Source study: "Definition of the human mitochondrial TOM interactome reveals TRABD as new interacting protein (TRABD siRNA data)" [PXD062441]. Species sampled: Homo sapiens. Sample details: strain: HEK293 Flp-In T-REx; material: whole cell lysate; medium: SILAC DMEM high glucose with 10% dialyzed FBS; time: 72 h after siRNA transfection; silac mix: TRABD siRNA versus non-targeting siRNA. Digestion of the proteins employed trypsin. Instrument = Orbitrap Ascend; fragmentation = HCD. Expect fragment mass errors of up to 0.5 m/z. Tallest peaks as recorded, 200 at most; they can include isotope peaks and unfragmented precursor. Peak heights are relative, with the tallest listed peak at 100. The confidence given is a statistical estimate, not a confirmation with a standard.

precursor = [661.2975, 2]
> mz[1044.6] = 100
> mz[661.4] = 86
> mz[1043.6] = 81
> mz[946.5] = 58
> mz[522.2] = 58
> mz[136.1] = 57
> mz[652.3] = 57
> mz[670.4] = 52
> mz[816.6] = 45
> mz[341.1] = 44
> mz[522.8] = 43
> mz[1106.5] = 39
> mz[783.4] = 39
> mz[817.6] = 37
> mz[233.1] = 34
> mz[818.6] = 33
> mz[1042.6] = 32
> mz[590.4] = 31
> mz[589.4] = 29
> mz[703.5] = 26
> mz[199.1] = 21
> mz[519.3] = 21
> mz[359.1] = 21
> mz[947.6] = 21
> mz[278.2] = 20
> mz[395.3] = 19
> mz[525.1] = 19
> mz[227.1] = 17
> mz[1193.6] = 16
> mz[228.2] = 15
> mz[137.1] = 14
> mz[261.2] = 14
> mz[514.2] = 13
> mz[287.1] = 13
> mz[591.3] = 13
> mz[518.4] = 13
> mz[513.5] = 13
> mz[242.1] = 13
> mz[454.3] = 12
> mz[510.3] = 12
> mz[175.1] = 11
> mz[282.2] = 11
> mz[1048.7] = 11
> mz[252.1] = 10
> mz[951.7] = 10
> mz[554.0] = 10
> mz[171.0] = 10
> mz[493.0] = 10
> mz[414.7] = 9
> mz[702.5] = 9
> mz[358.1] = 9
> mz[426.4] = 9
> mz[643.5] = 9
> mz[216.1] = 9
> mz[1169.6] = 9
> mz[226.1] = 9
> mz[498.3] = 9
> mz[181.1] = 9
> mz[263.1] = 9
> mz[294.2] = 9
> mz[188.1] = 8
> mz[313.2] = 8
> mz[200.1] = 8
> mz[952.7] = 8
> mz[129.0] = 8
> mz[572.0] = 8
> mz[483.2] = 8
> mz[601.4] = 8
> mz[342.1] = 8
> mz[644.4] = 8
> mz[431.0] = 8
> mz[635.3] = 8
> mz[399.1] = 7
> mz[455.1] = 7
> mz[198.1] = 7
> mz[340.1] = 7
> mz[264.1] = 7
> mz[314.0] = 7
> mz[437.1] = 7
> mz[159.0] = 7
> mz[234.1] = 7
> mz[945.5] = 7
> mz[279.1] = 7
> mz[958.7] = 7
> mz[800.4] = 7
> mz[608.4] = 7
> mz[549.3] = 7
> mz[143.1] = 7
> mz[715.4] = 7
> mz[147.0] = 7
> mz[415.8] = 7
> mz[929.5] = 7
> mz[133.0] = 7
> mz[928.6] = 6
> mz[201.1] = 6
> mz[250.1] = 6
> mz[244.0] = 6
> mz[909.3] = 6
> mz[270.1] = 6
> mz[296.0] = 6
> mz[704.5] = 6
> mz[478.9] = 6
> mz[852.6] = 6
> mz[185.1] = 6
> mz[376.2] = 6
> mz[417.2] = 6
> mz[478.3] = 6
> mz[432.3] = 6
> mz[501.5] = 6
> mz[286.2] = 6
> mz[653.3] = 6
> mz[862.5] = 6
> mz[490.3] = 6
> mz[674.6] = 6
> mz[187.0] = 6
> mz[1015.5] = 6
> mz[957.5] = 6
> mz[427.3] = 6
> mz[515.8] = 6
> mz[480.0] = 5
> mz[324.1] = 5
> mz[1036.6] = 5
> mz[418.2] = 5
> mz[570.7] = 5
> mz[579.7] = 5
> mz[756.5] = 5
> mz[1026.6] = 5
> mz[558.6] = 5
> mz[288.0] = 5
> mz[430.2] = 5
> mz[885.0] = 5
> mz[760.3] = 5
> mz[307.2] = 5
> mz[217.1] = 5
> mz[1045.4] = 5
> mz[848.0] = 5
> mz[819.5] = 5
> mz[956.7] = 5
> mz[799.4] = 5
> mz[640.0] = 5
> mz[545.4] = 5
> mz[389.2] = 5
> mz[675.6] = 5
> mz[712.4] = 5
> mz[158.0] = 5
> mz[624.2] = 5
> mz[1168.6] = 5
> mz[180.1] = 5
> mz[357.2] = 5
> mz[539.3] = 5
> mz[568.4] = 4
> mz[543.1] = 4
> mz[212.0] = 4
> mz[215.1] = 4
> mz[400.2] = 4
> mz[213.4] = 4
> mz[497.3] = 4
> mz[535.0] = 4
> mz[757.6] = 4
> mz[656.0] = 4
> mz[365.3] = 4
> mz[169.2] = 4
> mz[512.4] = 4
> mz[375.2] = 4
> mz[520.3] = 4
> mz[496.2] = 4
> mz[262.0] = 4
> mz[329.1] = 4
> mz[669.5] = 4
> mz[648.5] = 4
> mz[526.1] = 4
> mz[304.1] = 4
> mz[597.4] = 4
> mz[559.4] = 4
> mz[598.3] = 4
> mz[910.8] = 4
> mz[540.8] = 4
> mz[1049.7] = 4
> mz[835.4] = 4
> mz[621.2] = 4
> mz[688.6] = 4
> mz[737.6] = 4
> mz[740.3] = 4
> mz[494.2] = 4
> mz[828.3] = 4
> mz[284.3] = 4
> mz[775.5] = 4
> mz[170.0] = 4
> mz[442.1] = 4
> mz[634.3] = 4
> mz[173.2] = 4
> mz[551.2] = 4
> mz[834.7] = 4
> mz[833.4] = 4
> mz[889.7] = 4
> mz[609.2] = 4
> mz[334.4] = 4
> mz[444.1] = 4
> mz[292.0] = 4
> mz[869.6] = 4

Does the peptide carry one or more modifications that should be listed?
Yes, the peptide is modified: carbamidomethylation on C3, carbamidomethylation on C6 and a heavy SILAC label on R10.

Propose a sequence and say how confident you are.
  QSC(+57.02)YLC(+57.02)DLPR(+10.01) 0.99

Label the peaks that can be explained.
imm Y = 136.1; y1 = 185.1; a2 = 188.1; b2-H2O = 198.1; b2-NH3 = 199.1; b2 = 216.1; y2 = 282.2; b3-H2O = 358.1; b3-NH3 = 359.1; b3 = 376.2; y3 = 395.3; y4 = 510.3; b4-NH3 = 522.2; b4 = 539.3; y8++ = 554.0; b5-H2O = 634.3; b5-NH3 = 635.3; y5 = 670.4; y6 = 783.4; b7-H2O = 909.3; y7 = 946.5; y7 M+1 = 947.6; y8 = 1106.5; y9 = 1193.6

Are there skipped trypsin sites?
There are none.